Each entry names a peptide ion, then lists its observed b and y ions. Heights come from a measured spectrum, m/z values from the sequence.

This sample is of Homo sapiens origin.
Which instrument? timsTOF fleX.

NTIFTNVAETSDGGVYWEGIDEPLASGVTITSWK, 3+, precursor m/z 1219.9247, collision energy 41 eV
790.41; 381 b7
891.49; 454 y8
978.53; 485 y9
990.49; 567 b9
995.00; 1000 y18(2+)
1049.56; 598 y10
1076.53; 258 y19(2+)
1091.54; 268 b10

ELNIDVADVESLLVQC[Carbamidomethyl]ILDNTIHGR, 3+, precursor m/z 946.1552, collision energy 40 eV
585.29; 418 b5
826.45; 306 y14(2+)
869.97; 623 y15(2+)
870.42; 592 b8
925.48; 765 y8
934.49; 521 y16(2+)
969.49; 459 b9
984.02; 531 y17(2+)
1041.54; 398 y18(2+)
1077.05; 479 y19(2+)
1126.59; 1000 y20(2+)
1184.10; 286 y21(2+)

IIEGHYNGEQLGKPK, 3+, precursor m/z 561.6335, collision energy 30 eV
720.37; 1000 b13(2+)
856.49; 452 y8
970.53; 484 y9
1013.47; 613 b9
1133.59; 1000 y10